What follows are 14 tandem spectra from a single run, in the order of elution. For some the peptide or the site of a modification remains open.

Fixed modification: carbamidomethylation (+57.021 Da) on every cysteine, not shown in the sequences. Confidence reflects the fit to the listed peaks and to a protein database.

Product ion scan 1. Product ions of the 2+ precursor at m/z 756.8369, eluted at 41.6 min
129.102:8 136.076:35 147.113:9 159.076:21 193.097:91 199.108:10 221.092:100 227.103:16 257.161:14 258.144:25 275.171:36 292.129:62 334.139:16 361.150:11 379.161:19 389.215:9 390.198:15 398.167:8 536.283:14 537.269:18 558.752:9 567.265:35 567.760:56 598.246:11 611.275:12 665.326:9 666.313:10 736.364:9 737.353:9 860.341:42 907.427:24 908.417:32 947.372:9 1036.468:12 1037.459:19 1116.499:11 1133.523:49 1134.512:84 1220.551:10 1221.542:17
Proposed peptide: GYASPEGNAEFN[Deamidated]QK (strong, 90%); else GYASPEGN[Deamidated]AEFNQK (very weak, 5%)
Localization is not certain.
Modifications: deamidation on N12 | Theoretical neutral mass: 1511.6529 Da | Bonds covered: 11 of 13 | Source protein: Putative immunoreactive 43 kDa antigen PG32 (PBR_2501, D8DZE1) | Protein positions: 312-325
Ions assigned (first sequence): 129.102 y1-H2O | 136.076 imm. Y | 147.113 y1 | 159.076 internal AS | 193.097 a2 | 199.108 internal PE-CO | 221.092 b2 | 227.103 internal PE | 257.161 y2-H2O | 258.144 y2-NH3 | 275.171 y2 | 292.129 b3 | 361.150 b4-H2O | 379.161 b4 | 390.198 y3 | 398.167 internal PEGN | 537.269 y4 | 558.752 y10-H2O++ | 567.760 y10++ | 598.246 internal PEGNAE | 611.275 y11++ | 666.313 y5 | 737.353 y6 | 908.417 y8 | 1037.459 y9 | 1116.499 y10-H2O | 1134.512 y10 | 1221.542 y11

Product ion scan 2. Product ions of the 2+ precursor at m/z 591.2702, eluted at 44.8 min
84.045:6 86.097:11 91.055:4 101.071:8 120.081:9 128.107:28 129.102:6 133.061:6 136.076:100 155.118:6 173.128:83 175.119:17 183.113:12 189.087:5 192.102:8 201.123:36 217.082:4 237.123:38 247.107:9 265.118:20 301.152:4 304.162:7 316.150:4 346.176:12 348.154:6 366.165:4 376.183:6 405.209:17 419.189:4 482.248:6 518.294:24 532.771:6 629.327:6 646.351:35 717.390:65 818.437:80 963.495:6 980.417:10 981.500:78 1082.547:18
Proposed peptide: TVDMQMVNDK selected as M+1 (very weak, 35%)
Ions assigned: 84.045 imm. Q-NH3 | 101.071 imm. Q | 129.102 y1-H2O | 173.128 a2 | 183.113 b2-H2O | 201.123 b2 | 316.150 b3 | 376.183 y3 | 980.417 y8

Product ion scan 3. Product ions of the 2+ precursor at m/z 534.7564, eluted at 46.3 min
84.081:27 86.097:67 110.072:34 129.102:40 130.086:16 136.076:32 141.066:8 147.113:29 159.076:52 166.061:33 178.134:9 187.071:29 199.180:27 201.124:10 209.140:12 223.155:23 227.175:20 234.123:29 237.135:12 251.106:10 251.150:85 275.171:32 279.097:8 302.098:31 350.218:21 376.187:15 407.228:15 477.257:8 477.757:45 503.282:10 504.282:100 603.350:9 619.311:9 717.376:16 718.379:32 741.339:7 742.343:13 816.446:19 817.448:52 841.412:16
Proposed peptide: DADYVPPYK selected as M+1 (very strong, 99%)
Modifications: none | Theoretical neutral mass: 1066.4971 Da | Bonds covered: 6 of 8 | Source protein: Glycosyl hydrolase, family 88 (PBR_2585, D8DYU0) | Protein positions: 201-209
Ions assigned: 84.081 imm. K-NH3 | 129.102 y1-H2O | 130.086 y1-NH3 | 136.076 imm. Y | 147.113 y1 | 159.076 a2 | 187.071 b2 | 302.098 b3 | 407.228 y3 | 504.282 y4 | 603.350 y5

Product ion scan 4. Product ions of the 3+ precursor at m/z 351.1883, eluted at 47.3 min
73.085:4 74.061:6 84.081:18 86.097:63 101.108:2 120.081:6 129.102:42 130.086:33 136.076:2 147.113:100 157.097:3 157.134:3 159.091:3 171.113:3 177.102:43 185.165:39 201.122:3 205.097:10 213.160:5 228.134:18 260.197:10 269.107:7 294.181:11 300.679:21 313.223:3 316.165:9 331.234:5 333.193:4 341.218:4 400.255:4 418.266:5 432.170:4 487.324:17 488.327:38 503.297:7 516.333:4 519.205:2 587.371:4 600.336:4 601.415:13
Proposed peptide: MHYSIGTLK selected as M+2 (very strong, 99%)
Modifications: none | Theoretical neutral mass: 1048.5376 Da | Bonds covered: 6 of 8 | Source protein: Uncharacterized protein (PBR_1961, D8DWD1) | Protein positions: 173-181
Ions assigned: 74.061 y1++ | 84.081 imm. K-NH3 | 86.097 imm. L/I | 101.108 imm. K | 129.102 y1-H2O | 130.086 y1-NH3 | 136.076 imm. Y | 147.113 y1 | 171.113 internal IG | 201.122 y4-NH3++ | 260.197 y2 | 269.107 b2 | 400.255 y4-H2O | 418.266 y4 | 432.170 b3 | 519.205 b4

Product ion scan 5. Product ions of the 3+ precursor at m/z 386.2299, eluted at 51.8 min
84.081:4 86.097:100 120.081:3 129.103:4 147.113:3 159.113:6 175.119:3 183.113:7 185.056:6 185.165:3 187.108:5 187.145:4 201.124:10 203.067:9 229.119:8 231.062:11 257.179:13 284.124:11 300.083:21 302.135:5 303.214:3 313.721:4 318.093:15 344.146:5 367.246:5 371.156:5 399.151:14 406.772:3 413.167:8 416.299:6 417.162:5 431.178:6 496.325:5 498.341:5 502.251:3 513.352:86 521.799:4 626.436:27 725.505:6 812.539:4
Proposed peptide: LDDSVLPLRK selected as M+1 (very strong, 99%)
Modifications: none | Theoretical neutral mass: 1154.6659 Da | Bonds covered: 9 of 9 | Source protein: Peptidase family M49 (PBR_0117, D8DXT4) | Protein positions: 126-135
Ions assigned: 84.081 imm. K-NH3 | 86.097 imm. L/I | 129.103 y1-H2O | 147.113 y1 | 159.113 internal SV-CO | 185.056 internal DS-H2O | 187.108 internal SV | 201.124 a2 | 203.067 internal DS | 229.119 b2 | 231.062 internal DD | 257.179 y4++ | 284.124 internal DSV-H2O | 300.083 internal DDS-H2O | 302.135 internal DSV | 303.214 y2 | 313.721 y5++ | 318.093 internal DDS | 344.146 b3 | 367.246 internal PLR | 406.772 y7++ | 413.167 b4-H2O | 416.299 y3 | 417.162 internal DDSV | 431.178 b4 | 496.325 y4-NH3 | 513.352 y4 | 521.799 y9++ | 626.436 y5 | 725.505 y6 | 812.539 y7

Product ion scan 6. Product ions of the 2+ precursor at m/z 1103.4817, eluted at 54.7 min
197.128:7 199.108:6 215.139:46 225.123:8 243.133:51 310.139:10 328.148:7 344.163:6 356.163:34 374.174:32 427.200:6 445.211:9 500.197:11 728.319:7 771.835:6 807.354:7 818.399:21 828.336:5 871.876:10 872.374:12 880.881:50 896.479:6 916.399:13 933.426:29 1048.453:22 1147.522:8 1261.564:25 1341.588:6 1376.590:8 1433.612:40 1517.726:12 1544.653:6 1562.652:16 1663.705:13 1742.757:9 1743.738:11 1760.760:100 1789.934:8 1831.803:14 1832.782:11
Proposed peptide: EIMAPTEGDNVDDRLENSAE selected as M+1 (very strong, 99%)
Modifications: none | Theoretical neutral mass: 2203.9539 Da | Bonds covered: 12 of 19 | Source protein: Uncharacterized protein (PBR_1811, D8DUR0) | Protein positions: 130-149
Ions assigned: 199.108 internal PT | 215.139 a2 | 225.123 b2-H2O | 243.133 b2 | 310.139 internal PTE-H2O | 328.148 internal PTE | 356.163 b3-H2O | 374.174 b3 | 427.200 b4-H2O | 445.211 b4 | 500.197 internal PTEGD | 818.399 y7 | 871.876 y16-H2O++ | 872.374 y16-NH3++ | 880.881 y16++ | 916.399 y17++ | 933.426 y8 | 1048.453 y9 | 1147.522 y10 | 1261.564 y11 | 1376.590 y12 | 1433.612 y13 | 1544.653 y14-H2O | 1562.652 y14 | 1663.705 y15 | 1742.757 y16-H2O | 1743.738 y16-NH3 | 1760.760 y16 | 1831.803 y17

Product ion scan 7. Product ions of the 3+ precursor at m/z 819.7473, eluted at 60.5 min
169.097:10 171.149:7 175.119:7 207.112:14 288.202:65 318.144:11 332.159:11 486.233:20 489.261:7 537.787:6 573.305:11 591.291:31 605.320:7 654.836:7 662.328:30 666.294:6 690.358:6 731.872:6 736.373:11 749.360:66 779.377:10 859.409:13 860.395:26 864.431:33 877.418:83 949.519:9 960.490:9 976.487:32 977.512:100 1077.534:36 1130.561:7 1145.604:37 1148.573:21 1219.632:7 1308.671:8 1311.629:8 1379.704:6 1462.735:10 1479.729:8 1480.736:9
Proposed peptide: VVNTGHQQLPAYATVQSAGMDLR selected as M+1 (very strong, 99%)
Modifications: none | Theoretical neutral mass: 2455.2278 Da | Bonds covered: 14 of 22 | Source protein: Deoxyuridine 5'-triphosphate nucleotidohydrolase (dut, D8DU86) | Protein positions: 6-28
Ions assigned: 169.097 internal PA | 171.149 a2 | 175.119 y1 | 288.202 y2 | 332.159 internal PAY | 489.261 b9++ | 537.787 b10++ | 573.305 b11++ | 591.291 y5 | 654.836 b12++ | 662.328 y6 | 690.358 b13++ | 731.872 b14-H2O++ | 736.373 b7 | 749.360 y7 | 859.409 y8-H2O | 860.395 y8-NH3 | 864.431 b8 | 877.418 y8 | 949.519 a9 | 960.490 b9-NH3 | 976.487 y9 | 977.512 b9 | 1077.534 y10 | 1130.561 y11-H2O | 1145.604 b11 | 1148.573 y11 | 1308.671 b12 | 1311.629 y12 | 1379.704 b13 | 1462.735 b14-H2O | 1479.729 y14 | 1480.736 y14 isotope

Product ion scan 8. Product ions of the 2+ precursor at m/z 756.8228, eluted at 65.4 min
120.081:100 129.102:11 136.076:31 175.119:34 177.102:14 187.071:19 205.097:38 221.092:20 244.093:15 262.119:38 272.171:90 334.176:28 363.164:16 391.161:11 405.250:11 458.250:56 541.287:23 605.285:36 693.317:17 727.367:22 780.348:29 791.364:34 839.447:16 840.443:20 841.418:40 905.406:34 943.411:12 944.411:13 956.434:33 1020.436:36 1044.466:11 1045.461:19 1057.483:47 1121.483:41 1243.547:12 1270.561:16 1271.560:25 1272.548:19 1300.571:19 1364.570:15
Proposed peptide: FGGETDNWM[Oxidation]WPR selected as M+1 (strong, 95%)
Modifications: oxidation on M9 | Theoretical neutral mass: 1510.6299 Da | Bonds covered: 11 of 11 | Source protein: Dipeptidyl-peptidase (PBR_0035, D8DXK2) | Protein positions: 210-221
Ions assigned: 120.081 imm. F | 175.119 y1 | 177.102 a2 | 187.071 internal GE | 205.097 b2 | 244.093 internal GGE | 262.119 b3 | 272.171 y2 | 363.164 a4 | 391.161 b4 | 458.250 y3 | 541.287 y4-CH4SO | 605.285 y4 | 727.367 y5-CH4SO | 791.364 y5 | 905.406 y6 | 956.434 y7-CH4SO | 1020.436 y7 | 1057.483 y8-CH4SO | 1121.483 y8 | 1243.547 y10-CH4SO | 1300.571 y11-CH4SO | 1364.570 y11

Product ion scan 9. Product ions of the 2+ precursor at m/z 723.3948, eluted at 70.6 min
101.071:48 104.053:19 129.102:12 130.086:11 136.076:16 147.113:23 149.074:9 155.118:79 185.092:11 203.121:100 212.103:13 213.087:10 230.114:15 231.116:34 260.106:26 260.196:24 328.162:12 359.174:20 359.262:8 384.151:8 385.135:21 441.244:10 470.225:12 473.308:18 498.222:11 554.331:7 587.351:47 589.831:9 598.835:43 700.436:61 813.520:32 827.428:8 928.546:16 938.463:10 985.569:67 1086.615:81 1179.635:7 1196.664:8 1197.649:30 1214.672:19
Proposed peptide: VMQTGDILNNVLK selected as M+1 (very strong, 99%)
Modifications: none | Theoretical neutral mass: 1443.7755 Da | Bonds covered: 11 of 12 | Source protein: Uncharacterized protein (PBR_1709, D8DV93) | Protein positions: 216-228
Ions assigned: 101.071 imm. Q | 104.053 imm. M | 129.102 y1-H2O | 130.086 y1-NH3 | 147.113 y1 | 203.121 a2 | 212.103 internal QT-H2O | 230.114 internal QT | 231.116 b2 | 260.106 internal MQ | 260.196 y2 | 328.162 internal NNV | 359.174 b3 | 359.262 y3 | 441.244 internal LNNV | 473.308 y4 | 587.351 y5 | 598.835 y11-H2O++ | 700.436 y6 | 813.520 y7 | 928.546 y8 | 985.569 y9 | 1086.615 y10 | 1196.664 y11-H2O | 1197.649 y11-NH3 | 1214.672 y11

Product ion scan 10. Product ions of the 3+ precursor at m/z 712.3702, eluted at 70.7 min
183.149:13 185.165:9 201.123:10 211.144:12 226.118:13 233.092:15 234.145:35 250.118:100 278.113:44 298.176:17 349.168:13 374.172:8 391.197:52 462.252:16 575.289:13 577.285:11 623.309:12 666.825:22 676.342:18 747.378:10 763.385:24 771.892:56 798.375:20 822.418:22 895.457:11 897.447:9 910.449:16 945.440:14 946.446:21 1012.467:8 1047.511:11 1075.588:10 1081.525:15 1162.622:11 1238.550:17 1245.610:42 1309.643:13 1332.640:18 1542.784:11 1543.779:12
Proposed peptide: NYIVTPLSPTHFSVDIDSK selected as M+2 (very strong, 99%)
Modifications: none | Theoretical neutral mass: 2132.0790 Da | Bonds covered: 13 of 18 | Source protein: Fibronectin type III domain protein (PBR_2610, D8DYW5) | Protein positions: 661-679
Ions assigned: 183.149 internal PL-CO | 201.123 internal VT | 211.144 internal PL | 234.145 y2 | 250.118 a2 | 278.113 b2 | 298.176 internal VTP | 349.168 y3 | 374.172 b3-NH3 | 391.197 b3 | 462.252 y4 | 577.285 y5 | 623.309 y11++ | 666.825 y12++ | 763.385 y7 | 771.892 y14++ | 822.418 y15++ | 910.449 y8 | 1047.511 y9 | 1245.610 y11 | 1332.640 y12 | 1542.784 y14 | 1543.779 y14 isotope

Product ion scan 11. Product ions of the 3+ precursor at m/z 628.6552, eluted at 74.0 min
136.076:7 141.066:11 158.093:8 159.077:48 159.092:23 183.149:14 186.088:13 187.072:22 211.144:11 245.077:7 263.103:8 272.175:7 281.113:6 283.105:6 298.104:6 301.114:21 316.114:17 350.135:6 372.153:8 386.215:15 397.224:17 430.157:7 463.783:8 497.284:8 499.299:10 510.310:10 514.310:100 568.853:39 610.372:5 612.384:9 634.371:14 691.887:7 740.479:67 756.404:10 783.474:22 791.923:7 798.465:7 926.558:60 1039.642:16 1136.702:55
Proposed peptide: DANAEDMPLWILPNRK selected as M+1 (very strong, 99%)
Modifications: none | Theoretical neutral mass: 1881.9407 Da | Bonds covered: 10 of 15 | Source protein: Dipeptidase (PBR_2039, D8DWK5) | Protein positions: 258-273
Ions assigned: 158.093 internal AN-CO | 159.077 a2 | 159.092 imm. W | 183.149 internal PL-CO | 186.088 internal AN | 187.072 b2 | 211.144 internal PL | 245.077 internal ED | 283.105 b3-H2O | 298.104 internal AED-H2O | 301.114 b3 | 316.114 internal AED | 372.153 b4 | 397.224 internal PLW | 430.157 internal NAED | 463.783 y7++ | 497.284 y4-NH3 | 510.310 internal PLWI | 514.310 y4 | 568.853 y9++ | 610.372 y5-NH3 | 634.371 y10++ | 691.887 y11++ | 740.479 y6 | 756.404 y12++ | 791.923 y13++ | 926.558 y7 | 1039.642 y8 | 1136.702 y9

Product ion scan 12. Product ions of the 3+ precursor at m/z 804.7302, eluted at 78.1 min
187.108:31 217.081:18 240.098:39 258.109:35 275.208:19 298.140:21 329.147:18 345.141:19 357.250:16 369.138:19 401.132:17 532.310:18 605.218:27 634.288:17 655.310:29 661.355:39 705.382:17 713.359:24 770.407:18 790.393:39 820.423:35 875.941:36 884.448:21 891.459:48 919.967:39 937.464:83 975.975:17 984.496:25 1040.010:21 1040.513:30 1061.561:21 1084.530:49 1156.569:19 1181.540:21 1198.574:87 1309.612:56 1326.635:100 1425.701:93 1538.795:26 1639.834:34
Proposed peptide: VSEQEAQTLVQNFFEEQEKK selected as M+1 (very strong, 99%)
Modifications: none | Theoretical neutral mass: 2410.1652 Da | Bonds covered: 16 of 19 | Source protein: Peptidyl-prolyl cis-trans isomerase (fklB, D8DZT3) | Protein positions: 44-63
Ions assigned: 187.108 b2 | 217.081 internal SE | 240.098 internal EQ-H2O | 258.109 internal EQ | 275.208 y2 | 298.140 b3-H2O | 329.147 internal QEA | 345.141 internal SEQ | 532.310 y4 | 655.310 y10-NH3++ | 661.355 y5 | 713.359 y11++ | 790.393 y6 | 820.423 y13++ | 875.941 y14-NH3++ | 884.448 y14++ | 919.967 y15++ | 937.464 y7 | 975.975 y16-NH3++ | 984.496 y16++ | 1040.010 y17-NH3++ | 1040.513 y17-NH3++ isotope | 1084.530 y8 | 1156.569 y19++ | 1181.540 y9-NH3 | 1198.574 y9 | 1326.635 y10 | 1425.701 y11 | 1538.795 y12 | 1639.834 y13

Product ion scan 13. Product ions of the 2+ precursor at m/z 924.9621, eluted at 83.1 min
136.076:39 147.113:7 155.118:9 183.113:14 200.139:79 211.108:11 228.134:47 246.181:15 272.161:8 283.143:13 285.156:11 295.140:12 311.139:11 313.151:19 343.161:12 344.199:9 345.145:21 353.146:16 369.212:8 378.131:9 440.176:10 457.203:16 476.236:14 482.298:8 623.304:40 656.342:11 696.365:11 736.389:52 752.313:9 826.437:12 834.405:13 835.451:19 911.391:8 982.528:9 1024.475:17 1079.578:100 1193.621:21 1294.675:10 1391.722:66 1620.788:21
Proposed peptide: NLGGDPTNPFVIFDDVK selected as M+1 (very strong, 99%)
Modifications: none | Theoretical neutral mass: 1846.9101 Da | Bonds covered: 13 of 16 | Source protein: transketolase (tkt, D8DYQ1) | Protein positions: 273-289
Ions assigned: 147.113 y1 | 200.139 a2 | 211.108 b2-NH3 | 228.134 b2 | 246.181 y2 | 285.156 b3 | 295.140 internal PTN-H2O | 313.151 internal PTN | 343.161 internal LGGD | 344.199 internal PFV | 378.131 internal FDD | 440.176 b5-NH3 | 457.203 b5 | 476.236 y4 | 623.304 y5 | 656.342 internal PTNPFV | 696.365 y12++ | 736.389 y6 | 835.451 y7 | 982.528 y8 | 1079.578 y9 | 1193.621 y10 | 1294.675 y11 | 1391.722 y12 | 1620.788 y15

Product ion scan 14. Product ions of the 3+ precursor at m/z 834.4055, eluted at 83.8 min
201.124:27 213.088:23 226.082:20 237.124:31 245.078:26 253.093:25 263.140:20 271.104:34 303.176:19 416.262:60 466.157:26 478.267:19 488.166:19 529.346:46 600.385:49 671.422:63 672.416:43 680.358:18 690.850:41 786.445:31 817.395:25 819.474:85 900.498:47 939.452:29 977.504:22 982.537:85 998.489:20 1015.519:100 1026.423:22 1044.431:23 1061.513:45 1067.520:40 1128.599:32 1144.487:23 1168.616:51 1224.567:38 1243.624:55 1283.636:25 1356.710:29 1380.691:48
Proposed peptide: TYSGEYVDEVLDIDNDAAILAGR selected as M+2 (very strong, 99%)
Modifications: none | Theoretical neutral mass: 2498.1813 Da | Bonds covered: 12 of 22 | Source protein: Cysteine synthase (cysK, D8DV72) | Protein positions: 234-256
Ions assigned: 237.124 a2 | 245.078 internal DE | 263.140 internal YV | 303.176 y3 | 416.262 y4 | 529.346 y5 | 600.385 y6 | 671.422 y7 | 786.445 y8 | 900.498 y9 | 998.489 y10-NH3 | 1015.519 y10 | 1026.423 b9-H2O | 1044.431 b9 | 1128.599 y11 | 1243.624 y12 | 1356.710 y13

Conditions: Source species: Segatella baroniae B14. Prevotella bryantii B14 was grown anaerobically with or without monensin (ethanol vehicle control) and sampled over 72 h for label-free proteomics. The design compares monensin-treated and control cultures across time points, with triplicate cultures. Experimental condition: strain: B14; material: cells; medium: M2-B. Protease used: trypsin. Instrument = Q Exactive HF; fragmentation = HCD.